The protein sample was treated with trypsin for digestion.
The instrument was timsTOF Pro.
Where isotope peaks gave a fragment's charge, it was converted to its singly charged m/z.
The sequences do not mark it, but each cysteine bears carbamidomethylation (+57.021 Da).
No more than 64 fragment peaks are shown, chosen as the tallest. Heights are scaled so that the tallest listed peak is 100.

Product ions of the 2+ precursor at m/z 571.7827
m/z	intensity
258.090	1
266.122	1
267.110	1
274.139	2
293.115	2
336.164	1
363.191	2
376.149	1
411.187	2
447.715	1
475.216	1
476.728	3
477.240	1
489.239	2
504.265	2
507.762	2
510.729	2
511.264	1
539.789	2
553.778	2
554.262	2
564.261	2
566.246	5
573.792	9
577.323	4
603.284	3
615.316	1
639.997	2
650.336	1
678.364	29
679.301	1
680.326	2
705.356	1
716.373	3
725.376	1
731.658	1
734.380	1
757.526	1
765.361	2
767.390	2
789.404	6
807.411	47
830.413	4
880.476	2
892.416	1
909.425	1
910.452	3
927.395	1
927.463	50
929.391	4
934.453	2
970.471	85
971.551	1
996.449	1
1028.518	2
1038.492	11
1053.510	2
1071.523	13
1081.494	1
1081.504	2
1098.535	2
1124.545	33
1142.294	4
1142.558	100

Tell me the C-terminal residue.
Lysine, written K.

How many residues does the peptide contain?
Number of residues: 9.

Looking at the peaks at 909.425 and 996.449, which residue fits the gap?
The match is serine (S): gap 87.024, residue mass 87.032.

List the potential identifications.
1) ATYETK[hydroxyisobutyryl]ESK, fairly high, 90%

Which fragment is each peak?
1142.558 prec | 970.471 y(7) | 807.411 y(6) | 678.364 y(5) | 1071.523 y(8) | 789.404 y(6)-H2O | 566.246 b(5) | 577.323 y(4) | 476.728 y(7)-H2O(2+) | 1053.510 y(8)-H2O | 293.115 internal YE | 363.191 y(3) | 996.449 b(8) | 909.425 b(7)

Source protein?
Cofilin-1 (Cfl1, P18760), residues 87 to 95 (other genes whose proteins hold it: 1).

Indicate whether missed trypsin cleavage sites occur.
There are none.

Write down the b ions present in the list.
b5, b7 and b8.